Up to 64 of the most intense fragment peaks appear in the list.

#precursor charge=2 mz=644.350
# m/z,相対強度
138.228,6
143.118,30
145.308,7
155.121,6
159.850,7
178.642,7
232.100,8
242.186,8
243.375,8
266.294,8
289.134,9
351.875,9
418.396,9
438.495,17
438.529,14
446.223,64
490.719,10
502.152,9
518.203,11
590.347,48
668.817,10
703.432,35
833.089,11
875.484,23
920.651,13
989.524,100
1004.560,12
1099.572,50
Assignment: GLQNGDIATSAIK
Match confidence: 90%
PTMs: none | Formula: C54H94N16O20 | Monoisotopic mass: 1286.6830 Da | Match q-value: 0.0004 | Measured neutral mass: 1286.685 Da
Annotation: a2 143.118, y2-H2O 242.186, y6 590.347, y7 703.432, y9 875.484, y10 989.524, y11-H2O 1099.572

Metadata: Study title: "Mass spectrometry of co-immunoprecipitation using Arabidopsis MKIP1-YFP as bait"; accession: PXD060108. Sample: Arabidopsis thaliana. Sample conditions: strain: Col-0; extract: anti-YFP co-immunoprecipitate. The peptides come from proteins digested with trypsin. The mass spectrometer was Q Exactive. Peaks come from MaxQuant's processed lists, in which most multiply charged fragments are given as 1+.